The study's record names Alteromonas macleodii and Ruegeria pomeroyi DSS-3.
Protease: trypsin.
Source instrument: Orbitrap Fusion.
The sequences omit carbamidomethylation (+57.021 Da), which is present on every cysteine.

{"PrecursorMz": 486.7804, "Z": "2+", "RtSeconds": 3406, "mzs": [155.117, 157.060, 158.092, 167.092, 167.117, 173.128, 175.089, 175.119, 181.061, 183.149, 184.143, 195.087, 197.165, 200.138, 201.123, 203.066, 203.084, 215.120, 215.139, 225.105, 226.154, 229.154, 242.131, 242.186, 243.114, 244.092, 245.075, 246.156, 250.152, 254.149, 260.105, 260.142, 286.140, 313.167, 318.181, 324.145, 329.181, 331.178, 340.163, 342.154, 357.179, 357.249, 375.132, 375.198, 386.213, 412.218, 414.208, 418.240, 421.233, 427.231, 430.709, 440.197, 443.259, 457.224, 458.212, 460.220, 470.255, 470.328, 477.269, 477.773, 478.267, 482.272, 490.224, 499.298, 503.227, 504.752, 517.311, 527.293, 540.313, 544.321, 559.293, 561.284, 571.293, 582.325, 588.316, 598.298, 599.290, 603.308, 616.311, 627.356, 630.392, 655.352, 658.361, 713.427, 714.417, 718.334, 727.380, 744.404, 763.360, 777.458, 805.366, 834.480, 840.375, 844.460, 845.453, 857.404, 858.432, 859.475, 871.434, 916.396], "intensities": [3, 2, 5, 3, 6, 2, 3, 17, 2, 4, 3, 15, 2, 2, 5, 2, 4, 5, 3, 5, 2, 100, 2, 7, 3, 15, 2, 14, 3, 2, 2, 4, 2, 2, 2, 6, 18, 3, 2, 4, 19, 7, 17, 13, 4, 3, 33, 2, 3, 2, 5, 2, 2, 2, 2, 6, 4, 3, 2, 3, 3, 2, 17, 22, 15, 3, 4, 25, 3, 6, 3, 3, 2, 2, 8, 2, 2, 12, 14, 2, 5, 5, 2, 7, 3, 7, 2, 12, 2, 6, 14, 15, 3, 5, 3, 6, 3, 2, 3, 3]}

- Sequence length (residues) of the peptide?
  Residues: 9.

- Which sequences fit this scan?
  KMAGDIKPL 0.99

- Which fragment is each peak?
  229.15	y2
357.25	y3
470.33	y4
844.46	y8
260.14	b2
331.18	b3
503.23	b5
616.31	b6
744.40	b7
421.23	b8²⁺
242.13	b2-H2O
243.11	b2-NH3
313.17	b3-H2O
598.30	b6-H2O
599.29	b6-NH3
727.38	b7-NH3
588.32	a6
477.77	precursor-H2O²⁺
478.27	precursor-NH3²⁺
244.09	internal-AGD
260.11	internal-MAG
286.14	internal-GDI
357.18	internal-AGDI
375.13	internal-MAGD
Another precursor seems to contribute: HGFLVTAAR/2 at m/z 486.27, with y1 175.12, b2 195.09, y2 246.16, b3 342.15, y4 418.24, y5 517.31, y6 630.39, b6 655.35, y7 777.46, y8 834.48